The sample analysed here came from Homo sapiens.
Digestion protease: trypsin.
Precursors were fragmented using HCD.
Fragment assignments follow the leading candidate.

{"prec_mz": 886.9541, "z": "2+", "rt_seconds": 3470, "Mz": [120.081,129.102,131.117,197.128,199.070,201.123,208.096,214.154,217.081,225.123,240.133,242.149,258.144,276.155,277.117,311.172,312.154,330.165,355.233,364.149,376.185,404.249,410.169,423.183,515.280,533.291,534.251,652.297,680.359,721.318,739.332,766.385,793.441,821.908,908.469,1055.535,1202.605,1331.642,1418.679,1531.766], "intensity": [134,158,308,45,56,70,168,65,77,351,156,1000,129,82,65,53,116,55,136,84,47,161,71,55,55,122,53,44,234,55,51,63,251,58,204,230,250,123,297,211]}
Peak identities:
m/z 276.155: y2 +EK
m/z 404.249: y3 +K
m/z 533.291: y4 +E
m/z 680.359: y5 +F
m/z 793.441: y6 +I
m/z 908.469: y7 +D
m/z 1055.535: y8 +F
m/z 1202.605: y9 +F
m/z 1331.642: y10 +E
m/z 1418.679: y11 +S
m/z 1531.766: y12 +L
m/z 766.385: y12++
m/z 242.149: b2 +LQ
m/z 355.233: b3 +L
m/z 129.102: y1-H2O
m/z 258.144: y2-H2O
m/z 515.280: y4-H2O
m/z 821.908: y13-NH3++
m/z 225.123: b2-NH3
m/z 214.154: a2
m/z 199.070: internal SE-H2O
m/z 201.123: internal LS
m/z 217.081: internal SE
m/z 277.117: internal EF
m/z 312.154: internal LSE-H2O
m/z 330.165: internal LSE
m/z 364.149: internal SEF
m/z 376.185: internal FDI
m/z 410.169: internal FFD
m/z 534.251: internal FEKE
m/z 120.081: imm(F)
Likeliest peptide: LQLSEFFDIFEKEK
Assignment confidence: 0.99
PTMs: none | Calculated monoisotopic mass: 1771.9033 Da | Precursor error: -5.4 ppm | Source protein: Triacylglycerol hydrolase DDHD2 (DDHD2, O94830) | Residues: 397-410 | Measured neutral mass: 1771.894 Da | Order not fixed by the main ion series: L1-Q2, E13-K14